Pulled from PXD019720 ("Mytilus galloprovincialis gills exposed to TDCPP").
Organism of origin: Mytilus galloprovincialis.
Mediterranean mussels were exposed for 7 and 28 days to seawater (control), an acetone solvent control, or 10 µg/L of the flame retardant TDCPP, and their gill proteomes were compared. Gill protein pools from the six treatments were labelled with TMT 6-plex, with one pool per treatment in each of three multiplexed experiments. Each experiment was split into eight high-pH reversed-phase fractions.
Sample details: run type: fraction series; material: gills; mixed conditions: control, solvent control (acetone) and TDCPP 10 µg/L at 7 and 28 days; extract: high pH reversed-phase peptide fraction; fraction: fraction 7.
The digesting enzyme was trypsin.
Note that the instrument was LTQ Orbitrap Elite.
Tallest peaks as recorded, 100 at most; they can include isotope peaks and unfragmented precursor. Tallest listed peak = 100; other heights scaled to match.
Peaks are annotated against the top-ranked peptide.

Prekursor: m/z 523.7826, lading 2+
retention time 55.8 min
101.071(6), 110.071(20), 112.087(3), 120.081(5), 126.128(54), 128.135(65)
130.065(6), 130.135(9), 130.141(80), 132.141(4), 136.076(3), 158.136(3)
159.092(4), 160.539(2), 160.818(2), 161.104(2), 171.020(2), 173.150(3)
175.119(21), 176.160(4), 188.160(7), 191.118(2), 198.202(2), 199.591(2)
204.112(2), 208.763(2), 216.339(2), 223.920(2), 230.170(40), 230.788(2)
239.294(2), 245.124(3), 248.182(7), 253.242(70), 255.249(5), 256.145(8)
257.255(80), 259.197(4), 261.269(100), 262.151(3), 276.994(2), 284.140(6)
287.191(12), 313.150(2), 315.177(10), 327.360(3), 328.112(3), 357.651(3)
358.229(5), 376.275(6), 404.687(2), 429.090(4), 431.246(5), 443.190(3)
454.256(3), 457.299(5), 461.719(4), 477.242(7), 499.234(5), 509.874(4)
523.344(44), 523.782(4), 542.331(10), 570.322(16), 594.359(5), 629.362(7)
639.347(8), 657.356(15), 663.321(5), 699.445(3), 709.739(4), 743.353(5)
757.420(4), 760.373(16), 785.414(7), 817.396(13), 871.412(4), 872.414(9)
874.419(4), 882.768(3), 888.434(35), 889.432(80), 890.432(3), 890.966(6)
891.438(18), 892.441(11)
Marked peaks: y1 +R at 175.119, y2 +S at 262.151, y4 +SQ at 477.242, y5 +W at 663.321, y6 +P at 760.373, b1 +[+229.1629]-G at 287.191, b3 +PW at 570.322, b4 +S at 657.356, b5 +Q at 785.414, y2-NH3 at 245.124, y6-NH3 at 743.353, b4-H2O at 639.347, a1 at 259.197, a3 at 542.331, a4 at 629.362, a5 at 757.420, prec^2+ at 523.782, imm(Q) at 101.071, imm(R-NH3) at 112.087, imm(W) at 159.092, intact tag at 230.170, tag reporter at 126.128, tag reporter at 128.135, tag reporter at 130.135, tag reporter at 130.141
Top candidate: [+229.1629]-GPWSQSR
Certainty: very strong, 99%
Could also be: none
Modified residues: a TMT 6/10/11-plex tag on the N-terminus; Calculated monoisotopic mass: 1045.5508 Da; Precursor error: -0.1 ppm; Matched intensity: 38%; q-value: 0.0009; Protein's organism: Mytilus galloprovincialis; Measured neutral mass: 1045.551 Da